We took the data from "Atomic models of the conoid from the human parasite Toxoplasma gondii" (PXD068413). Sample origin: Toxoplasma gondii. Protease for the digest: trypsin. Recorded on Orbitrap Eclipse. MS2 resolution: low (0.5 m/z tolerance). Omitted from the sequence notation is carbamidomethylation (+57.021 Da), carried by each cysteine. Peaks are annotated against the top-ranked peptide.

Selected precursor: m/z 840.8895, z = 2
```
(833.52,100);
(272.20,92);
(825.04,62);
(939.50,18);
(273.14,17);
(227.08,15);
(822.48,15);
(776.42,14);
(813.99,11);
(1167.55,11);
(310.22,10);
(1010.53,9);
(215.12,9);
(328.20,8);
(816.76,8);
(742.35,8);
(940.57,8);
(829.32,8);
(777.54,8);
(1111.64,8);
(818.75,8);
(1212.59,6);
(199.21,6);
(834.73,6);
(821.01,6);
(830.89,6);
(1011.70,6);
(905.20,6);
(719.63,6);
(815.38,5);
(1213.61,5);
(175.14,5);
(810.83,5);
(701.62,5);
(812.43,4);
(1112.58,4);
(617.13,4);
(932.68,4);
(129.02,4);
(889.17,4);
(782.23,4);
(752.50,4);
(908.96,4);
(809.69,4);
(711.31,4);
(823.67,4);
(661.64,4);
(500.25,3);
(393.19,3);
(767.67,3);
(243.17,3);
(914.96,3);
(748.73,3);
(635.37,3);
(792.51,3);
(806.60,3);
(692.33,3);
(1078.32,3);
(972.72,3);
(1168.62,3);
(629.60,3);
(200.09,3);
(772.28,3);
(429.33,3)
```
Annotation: {"y1": 175.14, "y2": 272.20, "y8": 776.42, "y9": 939.50, "y10": 1010.53, "y11": 1111.64, "y12": 1212.59, "b2": 243.17, "b7": 742.35, "a2": 215.12, "y8 M+1": 777.54, "y9 M+1": 940.57, "y10 M+1": 1011.70, "y11 M+1": 1112.58, "y12 M+1": 1213.61}
Call: ELPETTAYGSSSADPR, probability 99%
PTMs: none; Elemental formula: C70H109N19O29; Theoretical neutral mass: 1679.7639 Da; Mass error: +0.3 ppm; Intensity explained: 33%; Bonds covered: 8 of 15; Source protein: Na+/H+ exchanger NHE1 (TGME49_259200, S8F167); Position in protein: 976-991; Species: Toxoplasma gondii; Neutral mass: 1679.764 Da; Residues whose order the peaks leave open: E1-L2, P3-E4, G9-D14